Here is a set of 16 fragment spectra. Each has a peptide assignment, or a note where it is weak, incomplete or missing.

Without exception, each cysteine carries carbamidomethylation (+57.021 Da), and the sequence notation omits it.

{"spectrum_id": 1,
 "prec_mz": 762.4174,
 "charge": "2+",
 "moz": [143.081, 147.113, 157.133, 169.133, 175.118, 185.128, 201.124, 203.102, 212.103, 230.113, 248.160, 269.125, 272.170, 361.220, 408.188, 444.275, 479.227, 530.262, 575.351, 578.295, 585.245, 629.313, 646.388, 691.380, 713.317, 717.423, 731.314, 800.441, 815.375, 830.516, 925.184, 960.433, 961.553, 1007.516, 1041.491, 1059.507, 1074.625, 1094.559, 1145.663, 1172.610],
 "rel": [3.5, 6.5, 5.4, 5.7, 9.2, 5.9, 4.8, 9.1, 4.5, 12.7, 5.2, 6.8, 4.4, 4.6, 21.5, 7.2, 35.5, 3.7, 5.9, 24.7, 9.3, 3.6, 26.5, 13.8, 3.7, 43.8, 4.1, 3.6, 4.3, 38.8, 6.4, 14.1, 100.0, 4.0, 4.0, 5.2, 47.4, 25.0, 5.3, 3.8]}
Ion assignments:
ion	m/z
y(1)	175.118
y(3)	361.220
y(5)	575.351
y(6)	646.388
y(7)	717.423
y(8)	830.516
y(9)	961.553
y(10)	1074.625
y(11)	1145.663
AA internal	143.081
AL-CO internal	157.133
AL internal	185.128
Candidate peptides:
1. AGYSALMLAALTSVR (prob. 99%)
Matched intensity: 54%
Protein: KN motif and ankyrin repeat domain-containing protein 3 (KANK3, Q6NY19)

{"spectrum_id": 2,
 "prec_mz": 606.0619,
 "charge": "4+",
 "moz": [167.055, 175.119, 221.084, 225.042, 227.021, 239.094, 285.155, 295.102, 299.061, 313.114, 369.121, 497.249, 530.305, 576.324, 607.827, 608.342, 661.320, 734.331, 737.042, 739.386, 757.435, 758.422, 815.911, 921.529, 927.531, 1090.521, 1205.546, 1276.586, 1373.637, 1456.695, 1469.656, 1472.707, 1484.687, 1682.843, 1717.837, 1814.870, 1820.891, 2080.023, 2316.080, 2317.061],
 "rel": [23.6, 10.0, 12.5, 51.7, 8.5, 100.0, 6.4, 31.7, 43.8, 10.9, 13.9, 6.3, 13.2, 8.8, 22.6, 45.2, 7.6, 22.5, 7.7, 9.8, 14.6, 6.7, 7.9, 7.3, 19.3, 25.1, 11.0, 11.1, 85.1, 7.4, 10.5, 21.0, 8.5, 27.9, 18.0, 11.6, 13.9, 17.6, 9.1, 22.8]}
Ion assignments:
ion	m/z
y(1)	175.119
y(11)	1090.521
y(12)	1205.546
y(13)	1276.586
y(14)	1373.637
y(15)	1472.707
y(17)	1682.843
y(20)	2080.023
b(6)	739.386
Candidate peptides:
1. VNKPYHPLVPADSGRPTGGSTDR (prob. 90%)
Matched intensity: 27%
Protein: Partitioning defective 3 homolog B (PARD3B, Q8TEW8)

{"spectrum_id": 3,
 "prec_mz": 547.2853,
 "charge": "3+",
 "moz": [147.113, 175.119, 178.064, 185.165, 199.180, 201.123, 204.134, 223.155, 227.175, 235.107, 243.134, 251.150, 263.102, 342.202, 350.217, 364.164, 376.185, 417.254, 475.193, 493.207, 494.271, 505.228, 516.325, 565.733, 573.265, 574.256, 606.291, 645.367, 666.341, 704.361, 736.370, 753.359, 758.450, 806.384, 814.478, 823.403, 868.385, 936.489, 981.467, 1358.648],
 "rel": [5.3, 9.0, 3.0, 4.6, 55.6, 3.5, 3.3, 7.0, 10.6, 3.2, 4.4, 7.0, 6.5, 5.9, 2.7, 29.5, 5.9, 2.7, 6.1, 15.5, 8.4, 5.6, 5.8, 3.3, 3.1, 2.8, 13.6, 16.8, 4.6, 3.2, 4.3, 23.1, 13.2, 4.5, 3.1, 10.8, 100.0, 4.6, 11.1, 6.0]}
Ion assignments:
ion	m/z
y(1)	175.119
y(4)	494.271
y(6)	736.370
y(7)	823.403
y(8)	936.489
b(6)	704.361
y(7)-NH3	806.384
b(5)-H2O	573.265
Candidate peptides:
1. QGIEYILSNQGYVR (prob. 90%)
Matched intensity: 11%
Protein: Inverted formin-2 (INF2, Q27J81)

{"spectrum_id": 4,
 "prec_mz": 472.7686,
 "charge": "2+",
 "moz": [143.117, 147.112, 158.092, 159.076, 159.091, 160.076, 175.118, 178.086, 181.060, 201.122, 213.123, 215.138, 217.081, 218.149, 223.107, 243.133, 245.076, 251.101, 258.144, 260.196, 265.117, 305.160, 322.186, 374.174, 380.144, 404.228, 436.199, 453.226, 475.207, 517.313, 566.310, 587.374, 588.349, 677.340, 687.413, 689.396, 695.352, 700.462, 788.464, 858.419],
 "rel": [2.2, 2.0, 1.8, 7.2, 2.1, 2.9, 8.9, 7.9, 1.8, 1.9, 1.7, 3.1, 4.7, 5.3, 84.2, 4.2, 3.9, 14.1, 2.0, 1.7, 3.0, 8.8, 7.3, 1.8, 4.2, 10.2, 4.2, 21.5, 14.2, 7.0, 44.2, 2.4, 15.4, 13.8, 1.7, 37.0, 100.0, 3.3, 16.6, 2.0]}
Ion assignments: no assignments
Candidate peptides: unidentified

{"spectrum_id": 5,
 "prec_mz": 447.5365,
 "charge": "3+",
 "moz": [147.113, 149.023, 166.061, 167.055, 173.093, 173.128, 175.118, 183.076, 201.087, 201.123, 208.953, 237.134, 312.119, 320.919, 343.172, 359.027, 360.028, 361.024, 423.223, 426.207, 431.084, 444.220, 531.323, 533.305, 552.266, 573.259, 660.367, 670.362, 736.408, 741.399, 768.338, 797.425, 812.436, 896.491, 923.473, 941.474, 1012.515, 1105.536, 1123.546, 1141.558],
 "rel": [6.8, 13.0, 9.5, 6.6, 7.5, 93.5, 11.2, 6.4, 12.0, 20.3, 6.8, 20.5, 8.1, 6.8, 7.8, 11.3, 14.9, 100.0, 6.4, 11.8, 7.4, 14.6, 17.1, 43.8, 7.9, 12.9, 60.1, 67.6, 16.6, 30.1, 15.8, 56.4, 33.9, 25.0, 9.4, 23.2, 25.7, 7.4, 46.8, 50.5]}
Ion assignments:
ion	m/z
y(1)	147.113
y(3)	423.223
y(4)	552.266
y(6)	768.338
b(3)	343.172
b(4)	444.220
b(5)	573.259
b(4)-H2O	426.207
Candidate peptides:
1. RGETESEEFEK (prob. 90%)
Matched intensity: 9%
Protein: Caldesmon (CALD1, Q05682)

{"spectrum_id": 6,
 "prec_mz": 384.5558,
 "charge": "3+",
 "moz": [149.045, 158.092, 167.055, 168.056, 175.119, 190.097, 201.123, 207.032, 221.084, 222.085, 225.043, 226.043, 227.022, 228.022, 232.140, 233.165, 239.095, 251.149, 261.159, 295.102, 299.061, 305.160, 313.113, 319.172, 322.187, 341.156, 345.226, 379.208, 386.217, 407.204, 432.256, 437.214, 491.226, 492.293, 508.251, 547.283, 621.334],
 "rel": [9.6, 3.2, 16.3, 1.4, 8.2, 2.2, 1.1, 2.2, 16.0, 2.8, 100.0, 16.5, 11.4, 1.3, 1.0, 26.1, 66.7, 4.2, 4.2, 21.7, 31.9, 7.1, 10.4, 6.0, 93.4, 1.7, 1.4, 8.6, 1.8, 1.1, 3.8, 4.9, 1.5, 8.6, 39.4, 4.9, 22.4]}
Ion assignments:
ion	m/z
y(1)	175.119
y(2)	232.140
y(3)	319.172
y(4)	432.256
y(5)	547.283
b(2)	251.149
b(3)	379.208
b(4)	492.293
y(1)-NH3	158.092
Candidate peptides:
1. LHQLLDLSGR (prob. 90%)
Matched intensity: 9%
Protein: Heat shock 70 kDa protein 12B (HSPA12B, Q96MM6)

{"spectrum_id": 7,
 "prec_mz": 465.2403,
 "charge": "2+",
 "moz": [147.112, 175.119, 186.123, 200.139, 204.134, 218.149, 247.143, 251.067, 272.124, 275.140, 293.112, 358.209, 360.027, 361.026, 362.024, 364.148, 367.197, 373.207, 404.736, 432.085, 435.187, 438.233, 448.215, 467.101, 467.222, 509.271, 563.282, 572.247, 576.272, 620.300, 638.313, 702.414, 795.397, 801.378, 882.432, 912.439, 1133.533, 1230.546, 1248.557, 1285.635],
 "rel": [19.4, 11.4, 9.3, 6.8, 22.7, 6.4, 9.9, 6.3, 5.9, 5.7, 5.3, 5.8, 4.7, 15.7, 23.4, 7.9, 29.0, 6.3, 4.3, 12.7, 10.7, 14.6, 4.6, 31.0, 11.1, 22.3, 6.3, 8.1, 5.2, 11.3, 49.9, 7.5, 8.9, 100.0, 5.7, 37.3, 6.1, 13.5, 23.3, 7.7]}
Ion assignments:
ion	m/z
y(1)	147.112
y(2)	204.134
y(3)	367.197
y(4)	438.233
y(5)	509.271
y(6)	638.313
y(7)	801.378
b(5)	563.282
y(2)-H2O	186.123
y(6)-H2O	620.300
b(2)-NH3	275.140
EAA internal	272.124
YE internal	293.112
YEA internal	364.148
YEAA internal	435.187
Candidate peptides:
1. KYEAAYGK (prob. 99%)
Matched intensity: 53%
Protein: Trifunctional enzyme subunit alpha, mitochondrial (HADHA, P40939)

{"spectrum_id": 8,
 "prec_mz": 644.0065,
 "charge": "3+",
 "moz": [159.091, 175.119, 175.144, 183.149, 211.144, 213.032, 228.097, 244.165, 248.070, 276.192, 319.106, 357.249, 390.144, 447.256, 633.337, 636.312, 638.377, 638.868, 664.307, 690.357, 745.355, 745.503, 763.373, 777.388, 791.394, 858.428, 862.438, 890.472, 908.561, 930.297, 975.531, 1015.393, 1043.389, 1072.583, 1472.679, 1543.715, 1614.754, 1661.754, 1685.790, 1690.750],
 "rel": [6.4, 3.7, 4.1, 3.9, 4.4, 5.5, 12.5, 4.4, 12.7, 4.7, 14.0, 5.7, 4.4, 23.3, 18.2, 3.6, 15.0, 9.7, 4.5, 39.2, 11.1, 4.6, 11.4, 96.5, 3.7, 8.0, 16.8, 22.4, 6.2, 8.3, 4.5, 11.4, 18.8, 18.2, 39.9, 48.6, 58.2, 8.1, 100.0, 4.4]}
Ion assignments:
ion	m/z
y(1)	175.119
y(5)	664.307
y(6)	763.373
y(7)	862.438
y(8)	975.531
y(9)	1072.583
b(7)	745.355
b(8)	858.428
Candidate peptides:
1. KQDSSQAIPLVVESCIR (prob. 90%)
Matched intensity: 11%
Protein: SLIT-ROBO Rho GTPase-activating protein 2 (SRGAP2, O75044)

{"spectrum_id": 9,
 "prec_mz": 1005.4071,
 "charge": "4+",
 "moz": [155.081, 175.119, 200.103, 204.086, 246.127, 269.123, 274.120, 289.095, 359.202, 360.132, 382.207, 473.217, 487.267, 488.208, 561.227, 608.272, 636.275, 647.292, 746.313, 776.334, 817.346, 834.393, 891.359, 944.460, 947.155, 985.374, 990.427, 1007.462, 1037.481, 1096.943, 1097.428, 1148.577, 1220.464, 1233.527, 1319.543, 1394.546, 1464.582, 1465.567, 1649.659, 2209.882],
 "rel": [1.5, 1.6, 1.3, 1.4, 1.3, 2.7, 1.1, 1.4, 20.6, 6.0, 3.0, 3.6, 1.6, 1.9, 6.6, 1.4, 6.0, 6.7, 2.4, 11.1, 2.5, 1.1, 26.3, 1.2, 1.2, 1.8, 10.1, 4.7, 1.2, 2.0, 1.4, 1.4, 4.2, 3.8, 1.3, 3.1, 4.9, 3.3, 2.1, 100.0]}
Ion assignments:
ion	m/z
y(1)	175.119
y(3)	359.202
y(5)	647.292
y(6)	776.334
y(7)	891.359
y(8)	990.427
y(12)	1464.582
y(14)	1649.659
y(20)	2209.882
b(2)	200.103
b(3)	360.132
b(4)	473.217
b(5)	636.275
PG internal	155.081
CI-CO internal	246.127
CI internal	274.120
QC internal	289.095
PGFSGD internal	561.227
Candidate peptides:
1. AQCIYTGGSSYTCSCLPGFSGDGQACQDVDECQPSR (prob. 90%)
Matched intensity: 81%
Protein: Nidogen-1 (NID1, P14543)

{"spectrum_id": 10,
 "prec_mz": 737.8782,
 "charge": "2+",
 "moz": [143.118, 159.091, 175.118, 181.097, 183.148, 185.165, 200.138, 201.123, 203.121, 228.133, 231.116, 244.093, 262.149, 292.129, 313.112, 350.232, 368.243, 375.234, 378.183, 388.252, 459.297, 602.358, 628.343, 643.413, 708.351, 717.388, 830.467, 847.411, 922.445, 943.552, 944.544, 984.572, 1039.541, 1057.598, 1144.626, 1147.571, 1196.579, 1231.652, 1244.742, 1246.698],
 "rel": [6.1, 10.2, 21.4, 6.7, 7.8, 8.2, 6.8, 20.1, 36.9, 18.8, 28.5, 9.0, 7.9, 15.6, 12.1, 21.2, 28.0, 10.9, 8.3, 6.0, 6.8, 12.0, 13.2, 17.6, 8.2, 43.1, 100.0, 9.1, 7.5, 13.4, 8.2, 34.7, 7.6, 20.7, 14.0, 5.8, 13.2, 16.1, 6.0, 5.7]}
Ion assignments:
ion	m/z
y(1)	175.118
y(2)	262.149
y(3)	375.234
y(5)	602.358
y(6)	717.388
y(7)	830.467
y(8)	943.552
y(9)	1057.598
y(10)	1144.626
y(11)	1231.652
b(2)	244.093
b(3)-H2O	313.112
b(11)-NH3	1196.579
NI-CO internal	200.138
LS internal	201.123
NI internal	228.133
Candidate peptides:
1. ENSSNILDNLLSR (prob. 99%)
Matched intensity: 52%
Protein: Atrial natriuretic peptide receptor 1 (NPR1, P16066)

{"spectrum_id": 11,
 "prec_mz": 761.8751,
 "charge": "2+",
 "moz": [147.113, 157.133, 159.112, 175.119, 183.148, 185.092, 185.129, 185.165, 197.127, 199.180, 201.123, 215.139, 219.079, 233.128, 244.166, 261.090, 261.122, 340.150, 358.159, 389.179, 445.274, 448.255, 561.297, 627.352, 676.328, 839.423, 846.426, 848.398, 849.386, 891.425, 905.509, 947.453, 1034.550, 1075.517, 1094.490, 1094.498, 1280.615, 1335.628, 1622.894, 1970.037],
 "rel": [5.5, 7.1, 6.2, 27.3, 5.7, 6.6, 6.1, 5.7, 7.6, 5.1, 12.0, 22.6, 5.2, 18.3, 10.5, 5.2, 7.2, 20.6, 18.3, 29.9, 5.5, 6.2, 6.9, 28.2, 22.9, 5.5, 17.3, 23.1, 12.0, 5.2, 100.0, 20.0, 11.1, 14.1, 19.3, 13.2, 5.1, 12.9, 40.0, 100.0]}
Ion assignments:
ion	m/z
y(1)	147.113
y(5)	445.274
y(9)	905.509
y(10)	1034.550
y(12)	1280.615
b(3)	358.159
y(2)-NH3	201.123
b(3)-H2O	340.150
a(2)	215.139
Candidate peptides:
1. ELDMEPYTVAGVAK (prob. 90%)
Matched intensity: 29%
Protein: Ubiquitin carboxyl-terminal hydrolase 9X (USP9X, Q93008)

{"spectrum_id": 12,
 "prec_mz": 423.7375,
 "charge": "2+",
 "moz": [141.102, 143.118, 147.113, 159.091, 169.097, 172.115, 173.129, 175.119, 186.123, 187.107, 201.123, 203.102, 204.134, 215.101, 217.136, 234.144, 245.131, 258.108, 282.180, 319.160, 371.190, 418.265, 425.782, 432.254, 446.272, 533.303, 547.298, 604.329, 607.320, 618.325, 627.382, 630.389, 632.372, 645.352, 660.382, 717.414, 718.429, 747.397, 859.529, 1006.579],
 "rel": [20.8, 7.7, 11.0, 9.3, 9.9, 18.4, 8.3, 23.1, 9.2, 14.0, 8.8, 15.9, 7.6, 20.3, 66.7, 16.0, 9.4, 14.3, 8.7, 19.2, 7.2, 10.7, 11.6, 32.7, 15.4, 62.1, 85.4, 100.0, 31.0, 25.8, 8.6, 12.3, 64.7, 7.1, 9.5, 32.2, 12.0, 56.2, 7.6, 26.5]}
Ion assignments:
ion	m/z
y(1)	175.119
y(4)	432.254
y(5)	533.303
y(6)	632.372
y(7)	747.397
b(2)	215.101
a(2)	187.107
Candidate peptides:
1. VDVTSLGR (prob. 99%)
Matched intensity: 29%
Protein: Protein NDNF (NDNF, Q8TB73)

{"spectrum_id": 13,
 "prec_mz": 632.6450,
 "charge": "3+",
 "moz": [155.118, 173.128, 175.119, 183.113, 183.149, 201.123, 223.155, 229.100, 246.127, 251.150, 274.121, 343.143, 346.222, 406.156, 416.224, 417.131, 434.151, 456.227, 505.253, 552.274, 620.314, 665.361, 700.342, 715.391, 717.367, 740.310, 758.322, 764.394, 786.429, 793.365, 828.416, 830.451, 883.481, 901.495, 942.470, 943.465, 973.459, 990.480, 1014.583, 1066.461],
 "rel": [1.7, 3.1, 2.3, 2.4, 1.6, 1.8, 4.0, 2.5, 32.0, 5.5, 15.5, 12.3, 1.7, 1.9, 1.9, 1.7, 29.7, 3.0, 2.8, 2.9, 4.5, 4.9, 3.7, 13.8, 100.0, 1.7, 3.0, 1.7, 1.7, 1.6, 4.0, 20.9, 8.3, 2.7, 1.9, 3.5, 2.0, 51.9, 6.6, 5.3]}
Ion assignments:
ion	m/z
y(1)	175.119
y(4)	505.253
y(6)	715.391
y(7)	786.429
y(8)	883.481
b(6)	758.322
b(6)-H2O	740.310
Candidate peptides:
1. EHFASWPGTPAPILGCR (prob. 90%)
Matched intensity: 9%
Protein: Protein crumbs homolog 2 (CRB2, Q5IJ48)

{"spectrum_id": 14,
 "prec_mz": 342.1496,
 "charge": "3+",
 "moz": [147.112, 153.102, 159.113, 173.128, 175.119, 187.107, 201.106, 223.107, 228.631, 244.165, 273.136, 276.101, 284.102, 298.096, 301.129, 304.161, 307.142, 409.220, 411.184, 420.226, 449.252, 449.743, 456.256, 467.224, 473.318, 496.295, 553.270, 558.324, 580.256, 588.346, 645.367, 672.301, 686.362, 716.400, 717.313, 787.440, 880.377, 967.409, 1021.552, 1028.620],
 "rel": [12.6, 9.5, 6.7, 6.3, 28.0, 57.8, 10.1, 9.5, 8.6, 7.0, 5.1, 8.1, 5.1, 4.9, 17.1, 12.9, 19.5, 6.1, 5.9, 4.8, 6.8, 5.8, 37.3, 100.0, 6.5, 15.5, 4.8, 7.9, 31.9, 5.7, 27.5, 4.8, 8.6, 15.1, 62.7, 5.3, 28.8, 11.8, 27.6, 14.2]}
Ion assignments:
ion	m/z
y(1)	147.112
y(2)	307.142
y(3)	420.226
y(4)	580.256
y(5)	717.313
y(6)	880.377
y(7)	967.409
Candidate peptides:
1. GSYHCICK (prob. 99%)
Matched intensity: 26%
Protein: Fibrillin-1 (FBN1, P35555)

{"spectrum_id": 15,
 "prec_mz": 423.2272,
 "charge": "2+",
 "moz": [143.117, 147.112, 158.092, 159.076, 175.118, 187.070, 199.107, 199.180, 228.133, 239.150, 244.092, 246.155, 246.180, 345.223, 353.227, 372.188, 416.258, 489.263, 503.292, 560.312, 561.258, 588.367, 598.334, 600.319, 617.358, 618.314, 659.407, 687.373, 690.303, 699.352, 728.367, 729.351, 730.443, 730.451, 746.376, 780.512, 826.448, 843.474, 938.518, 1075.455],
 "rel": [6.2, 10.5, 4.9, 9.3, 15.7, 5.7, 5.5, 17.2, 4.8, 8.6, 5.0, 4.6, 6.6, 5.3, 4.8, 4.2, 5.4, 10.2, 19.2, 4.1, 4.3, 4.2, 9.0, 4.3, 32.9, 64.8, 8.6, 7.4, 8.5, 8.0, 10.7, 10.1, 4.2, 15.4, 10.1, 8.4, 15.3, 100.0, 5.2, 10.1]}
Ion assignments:
ion	m/z
y(1)	175.118
y(2)	246.155
y(3)	345.223
y(4)	416.258
y(5)	503.292
y(6)	618.314
y(7)	746.376
b(2)	228.133
y(1)-NH3	158.092
y(7)-H2O	728.367
y(7)-NH3	729.351
Candidate peptides:
1. VQDSAVAR (prob. 99%)
Matched intensity: 31%
Protein: Multimerin-2 (MMRN2, Q9H8L6)

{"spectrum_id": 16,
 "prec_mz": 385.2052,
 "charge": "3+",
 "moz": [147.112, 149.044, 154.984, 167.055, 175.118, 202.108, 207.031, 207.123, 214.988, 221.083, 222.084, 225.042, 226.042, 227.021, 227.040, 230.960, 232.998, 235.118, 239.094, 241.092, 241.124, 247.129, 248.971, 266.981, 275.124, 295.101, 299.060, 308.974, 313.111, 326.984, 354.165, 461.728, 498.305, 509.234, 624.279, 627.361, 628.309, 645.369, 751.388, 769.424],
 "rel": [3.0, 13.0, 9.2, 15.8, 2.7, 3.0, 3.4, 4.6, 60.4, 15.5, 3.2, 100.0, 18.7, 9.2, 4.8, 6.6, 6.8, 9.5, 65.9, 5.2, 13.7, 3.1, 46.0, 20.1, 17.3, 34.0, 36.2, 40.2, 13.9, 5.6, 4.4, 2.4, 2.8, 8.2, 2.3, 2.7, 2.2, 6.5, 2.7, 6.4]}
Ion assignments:
ion	m/z
y(1)	147.112
y(4)	498.305
y(5)	645.369
b(2)	275.124
b(4)	509.234
y(5)-H2O	627.361
b(3)-H2O	354.165
a(2)	247.129
Candidate peptides:
1. HHPHFLTHK (prob. 90%)
Matched intensity: 8%
Protein: Unconventional myosin-Ic (MYO1C, O00159)

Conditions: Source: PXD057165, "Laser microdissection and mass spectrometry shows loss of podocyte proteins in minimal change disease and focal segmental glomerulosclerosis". Material from Homo sapiens was analysed. Digested with trypsin. Note that the instrument was Q Exactive.